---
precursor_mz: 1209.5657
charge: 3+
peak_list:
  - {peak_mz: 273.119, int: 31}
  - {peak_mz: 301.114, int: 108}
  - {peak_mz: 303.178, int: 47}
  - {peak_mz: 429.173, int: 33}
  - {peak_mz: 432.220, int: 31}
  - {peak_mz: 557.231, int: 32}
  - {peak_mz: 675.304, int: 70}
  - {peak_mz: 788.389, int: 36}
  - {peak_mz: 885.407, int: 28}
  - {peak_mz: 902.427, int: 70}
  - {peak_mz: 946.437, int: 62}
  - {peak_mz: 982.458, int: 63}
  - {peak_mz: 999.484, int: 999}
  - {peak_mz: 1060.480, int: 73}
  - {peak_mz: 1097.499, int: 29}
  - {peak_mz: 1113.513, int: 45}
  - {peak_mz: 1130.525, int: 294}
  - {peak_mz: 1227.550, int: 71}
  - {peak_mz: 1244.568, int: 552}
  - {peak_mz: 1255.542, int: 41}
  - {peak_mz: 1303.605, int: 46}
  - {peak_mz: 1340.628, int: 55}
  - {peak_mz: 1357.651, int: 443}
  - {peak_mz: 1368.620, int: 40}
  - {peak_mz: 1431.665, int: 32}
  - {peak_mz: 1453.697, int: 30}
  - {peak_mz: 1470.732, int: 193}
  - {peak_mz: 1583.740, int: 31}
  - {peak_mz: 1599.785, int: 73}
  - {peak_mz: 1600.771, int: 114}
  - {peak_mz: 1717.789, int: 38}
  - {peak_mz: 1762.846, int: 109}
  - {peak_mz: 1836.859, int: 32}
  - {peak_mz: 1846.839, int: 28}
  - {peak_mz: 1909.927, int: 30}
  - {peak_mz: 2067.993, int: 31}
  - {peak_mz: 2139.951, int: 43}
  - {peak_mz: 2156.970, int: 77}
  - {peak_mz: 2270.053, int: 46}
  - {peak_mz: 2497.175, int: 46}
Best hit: [Carbamyl]-ADAQQNKFNKDQQSAFYEILNMPNLNEEQR
P(correct): 0.90
Other candidates: none close
Modifications: carbamylation on the N-terminus; Formula: C154H236N46O54S; Backbone bonds with an ion: 21 of 29; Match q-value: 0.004; Neutral mass: 3625.675 Da; Stretches of unproven order: A1-A3, N6-F8, K10-D11, S14-A15, N26-E27, Q29-R30
Peak labels:
273.12 → a3
301.11 → b3
303.18 → y2
429.17 → b4
432.22 → y3
557.23 → b5
675.30 → y5
788.39 → y6
885.41 → y7-NH3
902.43 → y7
946.44 → b8
982.46 → y8-NH3
999.48 → y8
1060.48 → b9
1130.53 → y9
1227.55 → y10-NH3
1244.57 → y10
1303.61 → b11
1340.63 → y11-NH3
1357.65 → y11
1431.67 → b12
1470.73 → y12
1599.79 → y13
1717.79 → b15
1762.85 → y14
1846.84 → b16-H2O
1909.93 → y15
2067.99 → y17
2139.95 → b18-NH3
2156.97 → b18
2270.05 → b19
2497.18 → b21

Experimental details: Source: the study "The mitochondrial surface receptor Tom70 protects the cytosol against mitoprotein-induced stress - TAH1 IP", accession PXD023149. In terms of species, the sample is from Saccharomyces cerevisiae. Sample details: material: cell lysate; extract: GFP-Trap immunoprecipitate. The proteins were cleaved with trypsin. Instrument | Q Exactive HF. Peaks come from MaxQuant's processed lists, in which most multiply charged fragments are given as 1+.